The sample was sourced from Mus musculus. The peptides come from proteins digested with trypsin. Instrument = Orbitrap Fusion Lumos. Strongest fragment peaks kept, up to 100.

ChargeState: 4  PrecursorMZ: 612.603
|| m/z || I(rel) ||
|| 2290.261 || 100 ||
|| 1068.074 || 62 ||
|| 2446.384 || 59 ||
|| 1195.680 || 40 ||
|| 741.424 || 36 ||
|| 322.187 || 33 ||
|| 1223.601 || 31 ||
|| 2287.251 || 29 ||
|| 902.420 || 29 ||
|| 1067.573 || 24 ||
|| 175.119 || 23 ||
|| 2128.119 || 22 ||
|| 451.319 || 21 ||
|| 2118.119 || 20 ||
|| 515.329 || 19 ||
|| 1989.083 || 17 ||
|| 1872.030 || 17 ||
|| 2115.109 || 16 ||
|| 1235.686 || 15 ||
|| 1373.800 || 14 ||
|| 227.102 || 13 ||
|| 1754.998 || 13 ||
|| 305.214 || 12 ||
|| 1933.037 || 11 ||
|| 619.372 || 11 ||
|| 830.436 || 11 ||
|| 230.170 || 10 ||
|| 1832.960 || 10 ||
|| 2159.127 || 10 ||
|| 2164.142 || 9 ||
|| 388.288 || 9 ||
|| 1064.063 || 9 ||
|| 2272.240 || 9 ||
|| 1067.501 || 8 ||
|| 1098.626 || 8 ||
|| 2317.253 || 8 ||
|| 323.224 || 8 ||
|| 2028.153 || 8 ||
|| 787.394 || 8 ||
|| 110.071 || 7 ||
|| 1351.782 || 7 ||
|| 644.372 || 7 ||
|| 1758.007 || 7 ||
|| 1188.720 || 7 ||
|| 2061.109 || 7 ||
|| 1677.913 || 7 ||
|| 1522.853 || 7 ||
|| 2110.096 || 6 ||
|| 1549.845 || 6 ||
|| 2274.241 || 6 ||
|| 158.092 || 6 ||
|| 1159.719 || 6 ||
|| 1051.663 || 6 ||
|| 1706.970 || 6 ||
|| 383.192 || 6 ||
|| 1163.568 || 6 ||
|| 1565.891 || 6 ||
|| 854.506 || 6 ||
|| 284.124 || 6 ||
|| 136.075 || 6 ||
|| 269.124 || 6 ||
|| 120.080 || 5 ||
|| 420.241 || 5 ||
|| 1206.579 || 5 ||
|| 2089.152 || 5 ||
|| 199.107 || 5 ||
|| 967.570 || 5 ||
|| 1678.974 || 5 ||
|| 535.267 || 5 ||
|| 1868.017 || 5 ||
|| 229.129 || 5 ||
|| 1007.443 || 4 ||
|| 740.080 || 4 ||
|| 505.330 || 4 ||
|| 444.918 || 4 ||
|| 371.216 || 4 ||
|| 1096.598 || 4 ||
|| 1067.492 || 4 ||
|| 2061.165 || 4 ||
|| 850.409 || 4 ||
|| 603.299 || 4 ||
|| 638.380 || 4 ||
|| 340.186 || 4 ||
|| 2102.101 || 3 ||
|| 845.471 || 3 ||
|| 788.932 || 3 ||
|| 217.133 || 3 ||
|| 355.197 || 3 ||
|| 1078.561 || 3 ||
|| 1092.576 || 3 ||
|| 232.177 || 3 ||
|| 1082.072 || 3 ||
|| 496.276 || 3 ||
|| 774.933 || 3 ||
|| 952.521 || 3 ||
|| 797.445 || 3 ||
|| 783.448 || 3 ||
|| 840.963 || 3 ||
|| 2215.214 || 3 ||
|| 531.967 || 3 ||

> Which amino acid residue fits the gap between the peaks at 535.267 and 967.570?
A difference of 432.303 is observed; it matches lysine (K) with a TMTpro tag, residue mass 432.302.

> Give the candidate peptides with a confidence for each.
- [+304.2071]-DDK[+304.2071]ERPPFIPEGVIAR (99%)

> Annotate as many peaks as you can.
120.080 (imm F) | 158.092 (y1-NH3) | 175.119 (y1) | 229.129 (y2-NH3) | 284.124 (int. PEG) | 305.214 (whole tag) | 340.186 (int. IPE) | 371.216 (y7++) | 383.192 (int. PEGV) | 420.241 (b1) | 496.276 (int. PEGVI) | 515.329 (y5) | 531.967 (b8+++) | 535.267 (b2) | 638.380 (y14+++) | 644.372 (y6) | 741.424 (y7) | 788.932 (b8-NH3++) | 797.445 (b8++) | 845.471 (b9-NH3++) | 854.506 (y8) | 967.570 (b3) | 1098.626 (y10) | 1195.680 (y11) | 1235.686 (b5-NH3) | 1351.782 (y12) | 1678.974 (a9) | 1706.970 (b9) | 2028.153 (y15) | 2061.165 (a13) | 2089.152 (b13)

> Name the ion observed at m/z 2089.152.
The peak at m/z 2089.152 is b13: the first 13 residues (DDKERPPFIPEGV), charge 1+.